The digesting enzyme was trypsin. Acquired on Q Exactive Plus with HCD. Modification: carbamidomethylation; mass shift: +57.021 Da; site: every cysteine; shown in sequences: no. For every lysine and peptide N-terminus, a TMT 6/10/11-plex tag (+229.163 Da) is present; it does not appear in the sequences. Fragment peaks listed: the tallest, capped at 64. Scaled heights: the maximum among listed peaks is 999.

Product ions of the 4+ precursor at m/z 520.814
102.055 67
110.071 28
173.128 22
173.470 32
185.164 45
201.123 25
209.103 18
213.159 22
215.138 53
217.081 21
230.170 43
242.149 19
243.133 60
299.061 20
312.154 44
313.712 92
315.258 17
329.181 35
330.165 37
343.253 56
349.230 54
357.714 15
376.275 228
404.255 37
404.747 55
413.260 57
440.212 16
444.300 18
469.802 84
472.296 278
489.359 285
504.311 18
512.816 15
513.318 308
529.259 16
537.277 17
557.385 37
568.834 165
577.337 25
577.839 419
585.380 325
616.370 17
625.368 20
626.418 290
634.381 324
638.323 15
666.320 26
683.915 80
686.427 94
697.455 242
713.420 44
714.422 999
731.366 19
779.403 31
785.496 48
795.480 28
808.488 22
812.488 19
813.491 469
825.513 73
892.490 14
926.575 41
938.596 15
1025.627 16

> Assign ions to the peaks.
imm E: 102.055
imm H: 110.071
SL-CO internal: 173.128
VL-CO internal: 185.164
SL internal: 201.123
AH internal: 209.103
VL internal: 213.159
EL-CO internal: 215.138
ES internal: 217.081
cleaved tag: 230.170
LQ internal: 242.149
EL internal: 243.133
LES-H2O internal: 312.154
y3²⁺: 313.712
a1: 315.258
SLQ internal: 329.181
LES internal: 330.165
b1: 343.253
y4²⁺: 349.230
y1: 376.275
y5-NH3²⁺: 404.747
y5²⁺: 413.260
a2: 444.300
y6²⁺: 469.802
b2: 472.296
y2: 489.359
y7-H2O²⁺: 504.311
y7²⁺: 513.318
a3: 557.385
y8-H2O²⁺: 568.834
y8²⁺: 577.839
b3: 585.380
y3: 626.418
y9²⁺: 634.381
y10²⁺: 683.915
a4: 686.427
y4: 697.455
b4: 714.422
a5: 785.496
b5-H2O: 795.480
y5-NH3: 808.488
b5: 813.491
y5: 825.513
b6: 926.575
y6: 938.596
y7: 1025.627

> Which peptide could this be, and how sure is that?
IELEVLESLQAHLK
How sure: 99%
Not ruled out: none in contention

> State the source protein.
ATP synthase subunit delta, mitochondrial (CTHT_0024170, G0S5B0, Chaetomium thermophilum), residues 152 to 165.

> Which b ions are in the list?
b1, b2, b3, b4, b5 and b6.